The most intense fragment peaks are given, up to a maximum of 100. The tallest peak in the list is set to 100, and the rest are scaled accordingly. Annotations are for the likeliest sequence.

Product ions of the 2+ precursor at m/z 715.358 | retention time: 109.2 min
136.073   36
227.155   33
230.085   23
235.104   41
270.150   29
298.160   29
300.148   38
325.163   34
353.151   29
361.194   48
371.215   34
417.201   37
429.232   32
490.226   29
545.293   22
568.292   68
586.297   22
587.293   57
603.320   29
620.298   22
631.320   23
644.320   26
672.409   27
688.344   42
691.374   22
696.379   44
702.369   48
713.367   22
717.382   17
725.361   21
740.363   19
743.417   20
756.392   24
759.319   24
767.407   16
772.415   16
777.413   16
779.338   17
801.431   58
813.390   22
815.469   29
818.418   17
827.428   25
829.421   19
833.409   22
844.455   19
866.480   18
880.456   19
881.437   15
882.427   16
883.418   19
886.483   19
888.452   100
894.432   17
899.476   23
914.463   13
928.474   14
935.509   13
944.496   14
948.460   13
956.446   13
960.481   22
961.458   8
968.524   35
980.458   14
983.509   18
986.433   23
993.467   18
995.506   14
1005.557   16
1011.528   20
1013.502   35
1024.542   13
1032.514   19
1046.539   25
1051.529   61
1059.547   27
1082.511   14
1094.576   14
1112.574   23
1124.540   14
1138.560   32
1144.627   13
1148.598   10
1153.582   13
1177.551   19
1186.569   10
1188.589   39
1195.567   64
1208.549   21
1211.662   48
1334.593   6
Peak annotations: 603.320 is y5; 702.369 is y6; 815.469 is y7; 944.496 is y8; 1059.547 is y9; 1188.589 is y10; 827.428 is b7; 956.446 is b8; 586.297 is y5-NH3; 1051.529 is b9-H2O; 928.474 is a8
Peptide matches:
  QIEDEIVEIGER - 90%
Formula: C60H100N16O24
Explained intensity: 13%
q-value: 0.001
Precursor neutral mass: 1428.701 Da

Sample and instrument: The protein sample was treated with trypsin for digestion. The mass spectrometer was TripleTOF 5600.